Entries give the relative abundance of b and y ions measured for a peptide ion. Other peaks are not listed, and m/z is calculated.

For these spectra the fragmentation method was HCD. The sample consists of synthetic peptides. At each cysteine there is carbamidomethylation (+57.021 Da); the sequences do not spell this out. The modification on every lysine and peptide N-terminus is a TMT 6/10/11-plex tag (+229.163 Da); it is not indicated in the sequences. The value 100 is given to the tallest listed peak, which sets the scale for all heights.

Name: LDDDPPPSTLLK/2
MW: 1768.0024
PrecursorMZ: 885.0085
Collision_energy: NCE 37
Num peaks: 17
343.254 7 b1
376.276 17 y1
458.281 13 b2
489.360 10 y2
492.818 5 y7^2
541.345 2 y8^2
573.308 27 b3
602.444 5 y3
688.335 100 b4
703.492 4 y4
785.388 6 b5
790.524 3 y5
882.441 1 b6
887.576 14 y6
984.629 23 y7
1081.682 51 y8
1196.709 2 y9

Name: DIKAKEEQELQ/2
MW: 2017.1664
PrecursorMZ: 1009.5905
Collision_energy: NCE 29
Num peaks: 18
147.076 3 y1
260.160 2 y2
345.197 14 b1
458.281 4 b2
622.421 10 b5^2
686.942 20 b6^2
751.463 26 b7^2
780.953 3 y9^2
815.493 27 b8^2
837.496 46 y10^2
880.014 100 b9^2
886.576 4 b4
936.556 79 b10^2
1132.605 4 y7
1203.642 4 y8
1243.834 1 b5
1560.900 2 y9
1673.984 3 y10

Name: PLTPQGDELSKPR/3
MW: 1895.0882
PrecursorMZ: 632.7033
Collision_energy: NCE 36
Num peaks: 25
175.119 33 y1
272.172 29 y2
315.218 6 y3^2
327.223 4 b1
415.276 41 y5^2
440.307 37 b2
479.798 100 y6^2
537.311 8 y7^2
541.355 86 b3
565.822 10 y8^2
629.851 4 y9^2
678.378 71 y10^2
716.462 16 y4
728.901 33 y11^2
766.466 14 b5
785.444 12 y12^2
812.969 22 b11^2
829.546 10 y5
938.514 43 b7
958.588 12 y6
1067.557 20 b8
1073.615 8 y7
1130.637 18 y8
1355.748 67 y10
1456.796 8 y11

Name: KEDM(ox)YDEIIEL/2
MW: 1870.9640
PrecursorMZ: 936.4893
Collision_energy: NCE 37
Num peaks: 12
132.102 5 y1
261.145 2 y2
571.302 4 b5^2
587.428 9 b1
628.815 65 b6^2
693.337 100 b7^2
716.471 5 b2
749.879 22 b8^2
806.421 4 b9^2
831.498 16 b3
1256.623 4 b6
1385.666 4 b7

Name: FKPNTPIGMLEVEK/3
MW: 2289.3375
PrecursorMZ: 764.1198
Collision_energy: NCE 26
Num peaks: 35
302.697 1 y3^2
367.752 19 b2^2
376.276 36 y1
377.239 6 b1
423.760 2 y5^2
473.300 10 b4^2
489.281 1 y6^2
505.318 55 y2
523.824 71 b5^2
572.350 3 b6^2
604.387 59 y3
622.860 26 y9^2
628.892 85 b7^2
657.403 54 b8^2
673.384 7 y10^2
722.923 94 b9^2
733.429 79 y4
778.931 15 y12^2
779.465 100 b10^2
843.986 94 b11^2
846.513 37 y5
893.521 37 b12^2
945.592 3 b4
957.560 9 y13^2
958.042 29 b13^2
977.554 10 y6
1034.575 38 y7
1046.640 14 b5
1147.659 5 y8
1244.712 20 y9
1256.777 3 b7
1313.798 2 b8
1345.760 1 y10
1444.839 2 b9
1556.856 5 y12

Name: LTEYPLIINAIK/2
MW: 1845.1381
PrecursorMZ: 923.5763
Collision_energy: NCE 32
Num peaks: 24
343.254 47 b1
376.276 69 y1
444.302 23 b2
489.360 27 y2
555.876 4 y8^2
560.397 22 y3
573.345 89 b3
637.408 3 y9^2
674.440 40 y4
736.408 100 b4
787.524 41 y5
833.461 7 b5
900.608 16 y6
946.545 30 b6
1013.692 6 y7
1059.629 36 b7
1110.745 87 y8
1172.713 17 b8
1273.808 25 y9
1286.756 9 b9
1357.793 12 b10
1402.851 9 y10
1470.877 11 b11
1503.898 20 y11